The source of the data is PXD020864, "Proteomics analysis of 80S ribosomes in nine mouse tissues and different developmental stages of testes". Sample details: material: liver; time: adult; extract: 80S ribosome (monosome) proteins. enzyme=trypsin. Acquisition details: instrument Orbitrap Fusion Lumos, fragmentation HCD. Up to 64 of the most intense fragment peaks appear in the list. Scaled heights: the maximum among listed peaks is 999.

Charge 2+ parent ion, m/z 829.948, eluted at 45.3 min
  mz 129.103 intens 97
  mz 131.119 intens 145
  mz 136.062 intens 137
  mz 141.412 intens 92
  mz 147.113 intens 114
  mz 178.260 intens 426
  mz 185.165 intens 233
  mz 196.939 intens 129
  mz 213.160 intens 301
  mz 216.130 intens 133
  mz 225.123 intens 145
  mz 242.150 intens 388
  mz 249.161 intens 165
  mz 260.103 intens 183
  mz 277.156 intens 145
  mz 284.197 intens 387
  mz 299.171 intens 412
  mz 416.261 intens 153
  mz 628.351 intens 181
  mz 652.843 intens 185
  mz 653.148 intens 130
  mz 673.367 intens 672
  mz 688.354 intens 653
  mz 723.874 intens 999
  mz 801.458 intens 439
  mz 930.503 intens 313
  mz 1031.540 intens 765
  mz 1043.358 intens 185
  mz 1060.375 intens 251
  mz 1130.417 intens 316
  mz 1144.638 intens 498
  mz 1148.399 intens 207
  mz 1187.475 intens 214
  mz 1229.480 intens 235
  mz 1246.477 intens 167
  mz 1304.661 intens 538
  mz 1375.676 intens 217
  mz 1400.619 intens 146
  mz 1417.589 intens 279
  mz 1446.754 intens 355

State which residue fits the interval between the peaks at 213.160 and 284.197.
Observed difference: 71.037. Matching residue: alanine (A). Residue mass: 71.037.

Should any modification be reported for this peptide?
Yes, the peptide has carbamidomethylation on C5.

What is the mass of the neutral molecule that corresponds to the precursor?
1657.881 Da = 2 × (m/z − 1.00728).

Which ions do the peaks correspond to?
y(3) = 416.261, y(6) = 673.367, y(7) = 801.458, y(8) = 930.503, y(9) = 1031.540, y(10) = 1144.638, y(11) = 1304.661, y(11)²⁺ = 652.843, y(12)²⁺ = 688.354, y(13) = 1446.754, y(13)²⁺ = 723.874, b(2) = 213.160, b(3) = 284.197, b(6) = 628.351, a(2) = 185.165, QL internal = 242.150

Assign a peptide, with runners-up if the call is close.
1) VLAAC(cam)LTEKGAEQLR: confident, 99%

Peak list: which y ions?
y3, y6, y7, y8, y9, y10, y11, y12 and y13.

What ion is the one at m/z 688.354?
m/z: 688.354 | Ion: y(12)²⁺ | Description: the last 12 residues (ACLTEKGAEQLR), charge 2+

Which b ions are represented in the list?
b2, b3 and b6.